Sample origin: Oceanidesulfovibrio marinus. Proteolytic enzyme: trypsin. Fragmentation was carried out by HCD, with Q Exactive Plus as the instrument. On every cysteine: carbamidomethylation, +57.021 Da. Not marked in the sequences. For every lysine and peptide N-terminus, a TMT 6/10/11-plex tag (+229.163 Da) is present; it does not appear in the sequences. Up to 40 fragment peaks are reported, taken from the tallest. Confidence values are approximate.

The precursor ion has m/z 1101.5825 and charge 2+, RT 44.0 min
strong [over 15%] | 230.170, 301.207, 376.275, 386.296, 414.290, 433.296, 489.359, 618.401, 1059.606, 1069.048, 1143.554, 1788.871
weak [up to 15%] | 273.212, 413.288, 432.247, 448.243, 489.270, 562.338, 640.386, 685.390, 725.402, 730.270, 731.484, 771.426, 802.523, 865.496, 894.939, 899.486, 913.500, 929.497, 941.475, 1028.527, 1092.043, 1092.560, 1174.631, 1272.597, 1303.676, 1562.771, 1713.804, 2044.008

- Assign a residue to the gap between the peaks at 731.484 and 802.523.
  With a residue mass of 71.037, alanine (A) matches the gap of 71.039.

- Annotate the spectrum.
  y1 +K 376.275 | y2 +I 489.359 | y3 +E 618.401 | y4 +I 731.484 | y5 +A 802.523 | y7 +PC 1059.606 | y8 +D 1174.631 | y9 +E 1303.676 | y11 +MQ 1562.771 | y13 +PE 1788.871 | y13^2 894.939 | b1 +A 301.207 | b2 +I 414.290 | b4 +PE 640.386 | b5 +M 771.426 | b6 +Q 899.486 | b7 +E 1028.527 | b8 +D 1143.554 | b13 1713.804 | a1 273.212 | a2 386.296 | int PEMQED 730.270 | cleaved tag 230.170

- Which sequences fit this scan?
  AIPEMQEDPCAIEIK
Confidence: 0.99
Looks chimeric with: AM(ox)GPVIDEMASEYEGK (2+, m/z 1101.05): y2 433.296 | b2 448.243 | y3 562.338 | y4 725.402 | b7 929.497 | y6 941.475 | y9 1272.597